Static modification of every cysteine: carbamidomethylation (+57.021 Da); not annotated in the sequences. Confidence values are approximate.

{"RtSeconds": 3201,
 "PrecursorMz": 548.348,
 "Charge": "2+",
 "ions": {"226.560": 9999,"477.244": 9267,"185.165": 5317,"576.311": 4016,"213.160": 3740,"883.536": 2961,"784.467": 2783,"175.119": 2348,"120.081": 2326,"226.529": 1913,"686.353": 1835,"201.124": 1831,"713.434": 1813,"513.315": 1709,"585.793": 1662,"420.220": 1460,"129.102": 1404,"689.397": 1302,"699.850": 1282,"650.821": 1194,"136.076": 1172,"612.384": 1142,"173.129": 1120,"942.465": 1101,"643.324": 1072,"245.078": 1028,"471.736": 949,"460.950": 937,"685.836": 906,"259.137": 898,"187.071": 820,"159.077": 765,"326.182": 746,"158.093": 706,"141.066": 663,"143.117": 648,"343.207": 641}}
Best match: IVVATVGLPAR [0.99]
Modifications: none | Formula: C50H90N14O13 | Calculated mass: 1094.6812 Da | Cleavages seen: 7 of 10 | Observed mass: 1094.681 Da
Peak annotations:
y1 175.119
y3 343.207
y5 513.315
y6 612.384
y7 713.434
y8 784.467
y9 883.536
b2 213.160
y1-NH3 158.093
y3-NH3 326.182
a2 185.165

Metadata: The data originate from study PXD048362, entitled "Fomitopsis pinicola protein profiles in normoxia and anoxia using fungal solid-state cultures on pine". This one is from Fomitopsis pinicola. Proteolytic enzyme: trypsin. The data come from Orbitrap Exploris 480.